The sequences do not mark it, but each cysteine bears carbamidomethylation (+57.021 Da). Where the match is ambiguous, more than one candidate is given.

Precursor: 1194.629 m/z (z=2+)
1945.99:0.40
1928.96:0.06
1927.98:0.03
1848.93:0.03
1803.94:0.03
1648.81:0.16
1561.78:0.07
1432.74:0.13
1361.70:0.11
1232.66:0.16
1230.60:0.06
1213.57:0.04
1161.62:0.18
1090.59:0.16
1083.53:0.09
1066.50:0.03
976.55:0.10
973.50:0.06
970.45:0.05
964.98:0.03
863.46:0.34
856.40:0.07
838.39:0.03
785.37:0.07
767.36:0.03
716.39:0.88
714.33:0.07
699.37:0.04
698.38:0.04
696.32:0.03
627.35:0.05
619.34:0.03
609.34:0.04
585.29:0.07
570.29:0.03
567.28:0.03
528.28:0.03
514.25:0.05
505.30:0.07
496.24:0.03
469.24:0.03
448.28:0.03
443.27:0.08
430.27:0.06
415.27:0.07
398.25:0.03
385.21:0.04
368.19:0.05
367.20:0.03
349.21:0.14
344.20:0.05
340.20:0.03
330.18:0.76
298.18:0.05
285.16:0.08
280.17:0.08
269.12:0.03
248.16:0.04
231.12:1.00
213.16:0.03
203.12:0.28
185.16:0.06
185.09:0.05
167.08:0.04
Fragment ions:
  231.12 b2
  716.39 y7
  330.18 b3
  1945.99 y19
  863.46 y8
  203.12 a2
  1161.62 y11
  1090.59 y10
  1648.81 y16
  1232.66 y12
  349.21 y3
  1432.74 y14
  1361.70 y13
  976.55 y9
  280.17 int(IPS-H2O)
  443.27 b4
  415.27 a4
  1561.78 y15
  505.30 y5
  585.29 int(PSLSEA)
  1928.96 y19-NH3
  430.27 y4-H2O
  973.50 y19^2+
  185.16 int(VI-CO)
  514.25 int(PSLSE)
  368.19 int(PNGV)
  298.18 int(IPS)
  627.35 b6
  185.09 int(PS)
  344.20 int(MVI)
  698.38 y7-H2O
  167.08 int(PS-H2O)
  609.34 b6-H2O
  385.21 int(PSLS)
  699.37 y7-NH3
  248.16 y2
  619.34 y6
  1848.93 y18
  269.12 int(PNG)
  213.16 int(VI)
  964.98 y19-NH3^2+
  570.29 int(PNGVTT)
  469.24 int(PNGVT)
  1927.98 y19-H2O
  448.28 y4
Best candidate: VMVIPSLSEAEAANLFPNGVTTK
ID confidence: high, 99%
Taxon: Sparus aurata; Neutral mass: 2387.243 Da

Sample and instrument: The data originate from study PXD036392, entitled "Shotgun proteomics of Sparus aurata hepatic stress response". The sample analysed here came from Sparus aurata. Sample details: material: liver; trial: overcrowding; time: 54 days. Peptides were produced with trypsin as the protease. Instrument = Q Exactive.